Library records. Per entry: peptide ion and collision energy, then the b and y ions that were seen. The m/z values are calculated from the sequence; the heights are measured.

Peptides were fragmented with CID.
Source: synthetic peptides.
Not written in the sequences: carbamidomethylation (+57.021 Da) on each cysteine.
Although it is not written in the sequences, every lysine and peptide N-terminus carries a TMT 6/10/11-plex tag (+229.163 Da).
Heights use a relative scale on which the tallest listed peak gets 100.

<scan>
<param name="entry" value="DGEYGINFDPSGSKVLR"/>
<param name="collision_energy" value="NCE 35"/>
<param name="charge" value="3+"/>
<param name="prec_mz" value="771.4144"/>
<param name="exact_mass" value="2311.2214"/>
<mzs>488.311 531.261 536.837 694.325 751.346 864.430 891.491 975.615 978.473 984.523 1013.020 1069.562 1072.668 1240.568</mzs>
<intensities>1 2 100 2 3 3 2 1 2 3 1 3 6 35</intensities>
<annotation>"y7++" "b3+" "y8++" "b4+" "b5+" "b6+" "y14++" "y7+" "b7+" "y16++" "b15++" "b16++" "y8+" "b9+"</annotation>
</scan>

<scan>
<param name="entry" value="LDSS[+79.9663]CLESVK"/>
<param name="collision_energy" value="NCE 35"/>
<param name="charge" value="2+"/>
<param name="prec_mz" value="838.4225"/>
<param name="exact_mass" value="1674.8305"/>
<mzs>343.254 376.276 402.755 458.281 475.344 545.313 562.376 609.786 667.299 691.419 712.312 804.503 872.342 964.534 985.426 1114.469 1131.532 1201.501 1218.564 1300.569 1333.591</mzs>
<intensities>100 65 2 81 14 20 50 2 4 71 23 22 1 45 9 30 8 6 21 13 8</intensities>
<annotation>"b1+" "y1+" "y5++" "b2+" "y2+" "b3+" "y3+" "y8++" "y9++" "y4+" "b4+" "y5+" "b5+" "y6+" "b6+" "b7+" "y7+" "b8+" "y8+" "b9+" "y9+"</annotation>
</scan>

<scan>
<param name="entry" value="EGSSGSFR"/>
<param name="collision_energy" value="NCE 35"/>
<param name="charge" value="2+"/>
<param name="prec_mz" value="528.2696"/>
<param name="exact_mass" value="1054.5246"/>
<mzs>175.119 233.624 277.140 320.656 322.187 349.167 359.213 409.219 416.234 466.241 503.266 553.273 590.298 640.305 647.320 697.326 734.352 881.420</mzs>
<intensities>37 1 2 1 8 5 35 9 12 19 28 11 21 10 37 72 100 65</intensities>
<annotation>"y1+" "y4++" "y5++" "y6++" "y2+" "y7++" "b1+" "y3+" "b2+" "y4+" "b3+" "y5+" "b4+" "y6+" "b5+" "y7+" "b6+" "b7+"</annotation>
</scan>

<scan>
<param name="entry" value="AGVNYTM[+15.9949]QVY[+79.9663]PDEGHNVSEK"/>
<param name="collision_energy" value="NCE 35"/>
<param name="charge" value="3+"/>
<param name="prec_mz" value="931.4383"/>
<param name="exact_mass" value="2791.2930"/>
<mzs>301.207 358.229 376.276 457.297 471.764 500.275 505.318 564.796 571.340 592.350 622.309 670.836 691.419 734.403 792.351 805.462 835.451 841.885 905.914 942.521 979.432 982.487 994.427 999.542 1029.956 1051.448 1100.982 1110.545 1111.487 1128.585 1144.498 1168.509 1209.020 1209.614 1218.043 1243.612 1246.554 1340.664 1452.643 1583.694 1664.723 1793.766 1850.787</mzs>
<intensities>1 3 16 9 13 12 10 33 14 52 6 100 26 18 35 44 21 16 7 6 5 15 19 13 4 18 23 18 12 7 1 4 4 32 1 5 4 40 32 7 12 4 2</intensities>
<annotation>"b1+" "b2+" "y1+" "b3+" "y6++" "y7++" "y2+" "y8++" "b4+" "y3+" "y9++" "y10++" "y4+" "b5+" "y11++" "y5+" "b6+" "y12++" "y13++" "y6+" "y14++" "b7+" "b15++" "y7+" "y15++" "b16++" "b17++" "b8+" "y16++" "y8+" "b18++" "y17++" "b19++" "b9+" "y18++" "y9+" "y19++" "y10+" "b10+" "y11+" "b12+" "b13+" "b14+"</annotation>
</scan>

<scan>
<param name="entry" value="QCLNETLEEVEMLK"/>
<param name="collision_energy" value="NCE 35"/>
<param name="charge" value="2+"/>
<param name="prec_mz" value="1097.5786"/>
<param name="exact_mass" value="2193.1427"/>
<mzs>358.229 376.276 489.360 518.259 553.802 610.344 620.400 631.344 660.868 725.389 745.386 749.443 782.411 838.953 848.511 874.429 918.968 975.477 977.554 1088.561 1106.596 1217.603 1219.681 1320.728 1346.646 1445.714 1449.771 1563.814 1574.757 1676.898 1705.797 1818.881 1836.928</mzs>
<intensities>15 100 31 20 1 4 52 23 10 3 28 41 6 6 41 58 4 42 51 49 23 44 34 38 39 25 14 23 39 7 18 23 20</intensities>
<annotation>"b1+" "y1+" "y2+" "b2+" "y7++" "y8++" "y3+" "b3+" "y9++" "y10++" "b4+" "y4+" "y11++" "y12++" "y5+" "b5+" "y13++" "b6+" "y6+" "b7+" "y7+" "b8+" "y8+" "y9+" "b9+" "b10+" "y10+" "y11+" "b11+" "y12+" "b12+" "b13+" "y13+"</annotation>
</scan>

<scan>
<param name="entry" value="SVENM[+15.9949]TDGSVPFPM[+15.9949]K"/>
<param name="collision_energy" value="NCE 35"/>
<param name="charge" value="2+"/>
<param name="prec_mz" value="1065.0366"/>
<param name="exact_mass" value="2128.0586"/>
<mzs>376.276 545.313 620.364 659.356 806.392 864.485 907.439 963.553 1022.466 1107.607 1166.520 1222.634 1265.588 1509.709</mzs>
<intensities>8 8 38 8 4 100 4 8 67 58 17 4 62 25</intensities>
<annotation>"y1+" "b3+" "y3+" "b4+" "b5+" "y5+" "b6+" "y6+" "b7+" "y8+" "b9+" "y9+" "b10+" "b12+"</annotation>
</scan>

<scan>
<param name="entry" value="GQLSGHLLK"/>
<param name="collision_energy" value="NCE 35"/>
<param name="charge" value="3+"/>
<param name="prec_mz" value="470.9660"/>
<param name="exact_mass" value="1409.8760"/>
<mzs>370.255 376.276 398.766 405.227 415.250 442.282 489.360 518.311 528.334 562.853 602.444 615.366 672.388 809.447</mzs>
<intensities>5 35 2 100 3 3 71 13 4 1 34 8 24 5</intensities>
<annotation>"y4++" "y1+" "y5++" "b6++" "b2+" "y6++" "y2+" "b8++" "b3+" "y8++" "y3+" "b4+" "b5+" "b6+"</annotation>
</scan>

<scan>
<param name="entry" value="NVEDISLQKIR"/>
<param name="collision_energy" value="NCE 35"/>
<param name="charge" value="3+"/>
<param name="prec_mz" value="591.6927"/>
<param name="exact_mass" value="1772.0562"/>
<mzs>175.119 344.213 443.282 487.321 543.863 572.324 601.377 665.898 687.351 715.432 743.438 773.519 799.980 800.435 887.467</mzs>
<intensities>1 3 4 3 100 5 3 3 43 4 10 2 10 11 3</intensities>
<annotation>"y1+" "b1+" "b2+" "y6++" "y7++" "b3+" "y8++" "y9++" "b4+" "y10++" "b9++" "y4+" "b10++" "b5+" "b6+"</annotation>
</scan>

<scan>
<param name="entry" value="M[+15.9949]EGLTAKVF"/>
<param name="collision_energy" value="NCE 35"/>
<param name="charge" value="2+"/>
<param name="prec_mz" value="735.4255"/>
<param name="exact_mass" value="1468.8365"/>
<mzs>603.352 622.413 652.886 964.603</mzs>
<intensities>50 25 100 25</intensities>
<annotation>"b7++" "y3+" "b8++" "y7+"</annotation>
</scan>

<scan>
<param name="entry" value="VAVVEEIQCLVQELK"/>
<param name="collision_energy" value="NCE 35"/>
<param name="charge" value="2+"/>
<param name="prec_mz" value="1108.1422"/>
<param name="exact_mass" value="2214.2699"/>
<mzs>329.239 376.276 400.276 489.360 499.344 559.826 598.413 618.402 623.855 727.455 744.918 746.461 809.440 845.529 856.498 858.974 908.508 944.027 958.613 969.582 1097.640 1118.644 1246.703 1257.671 1359.787 1370.755 1469.823 1488.829 1597.882 1617.872 1716.940 1726.925 1816.009 1840.009 1887.046</mzs>
<intensities>14 43 37 50 60 3 54 33 5 57 6 64 2 54 100 3 1 7 51 81 24 46 59 40 52 41 75 48 21 54 48 29 11 32 20</intensities>
<annotation>"b1+" "y1+" "b2+" "y2+" "b3+" "y7++" "b4+" "y3+" "y8++" "b5+" "y10++" "y4+" "y11++" "y5+" "b6+" "y12++" "y13++" "y14++" "y6+" "b7+" "b8+" "y7+" "y8+" "b9+" "y9+" "b10+" "b11+" "y10+" "b12+" "y11+" "y12+" "b13+" "y13+" "b14+" "y14+"</annotation>
</scan>

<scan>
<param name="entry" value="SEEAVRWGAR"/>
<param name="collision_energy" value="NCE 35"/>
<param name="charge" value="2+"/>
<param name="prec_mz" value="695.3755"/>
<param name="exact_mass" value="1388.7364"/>
<mzs>246.156 303.178 317.202 323.183 372.717 408.235 446.245 451.251 472.757 489.257 537.278 544.290 572.801 575.287 608.320 645.358 646.325 744.426 745.393 815.464 901.494 944.506 1073.549 1087.573 1144.595 1215.632</mzs>
<intensities>3 7 19 2 4 13 71 34 48 75 11 9 13 99 100 35 48 13 47 62 53 46 6 5 9 72</intensities>
<annotation>"y2+" "y3+" "b1+" "y5++" "y6++" "y7++" "b2+" "b6++" "y8++" "y4+" "y9++" "b7++" "b8++" "b3+" "b9++" "y5+" "b4+" "y6+" "b5+" "y7+" "b6+" "y8+" "y9+" "b7+" "b8+" "b9+"</annotation>
</scan>

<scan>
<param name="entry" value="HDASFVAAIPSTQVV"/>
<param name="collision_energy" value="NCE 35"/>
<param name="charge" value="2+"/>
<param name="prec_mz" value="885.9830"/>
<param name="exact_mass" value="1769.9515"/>
<mzs>479.253 482.256 514.772 571.314 630.346 640.325 743.430 777.909 787.394 814.467 827.444 957.499 1028.536 1141.620 1325.705</mzs>
<intensities>4 1 9 3 47 2 7 4 6 2 15 7 20 100 1</intensities>
<annotation>"b7++" "b2+" "b8++" "b9++" "y6+" "b4+" "y7+" "b13++" "b5+" "y8+" "b14++" "b7+" "b8+" "b9+" "b11+"</annotation>
</scan>

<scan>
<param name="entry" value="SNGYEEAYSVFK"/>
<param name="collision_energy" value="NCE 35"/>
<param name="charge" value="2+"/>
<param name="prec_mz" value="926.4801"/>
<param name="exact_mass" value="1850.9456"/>
<mzs>317.202 376.276 431.245 488.267 523.344 622.413 651.330 709.445 711.361 780.373 872.508 909.415 943.545 980.452 1072.588 1143.516 1201.630 1230.548 1329.616 1364.694 1421.715 1476.684 1535.758</mzs>
<intensities>8 57 15 18 93 33 34 81 2 76 66 100 68 75 57 58 36 37 26 11 17 29 16</intensities>
<annotation>"b1+" "y1+" "b2+" "b3+" "y2+" "y3+" "b4+" "y4+" "y10++" "b5+" "y5+" "b6+" "y6+" "b7+" "y7+" "b8+" "y8+" "b9+" "b10+" "y9+" "y10+" "b11+" "y11+"</annotation>
</scan>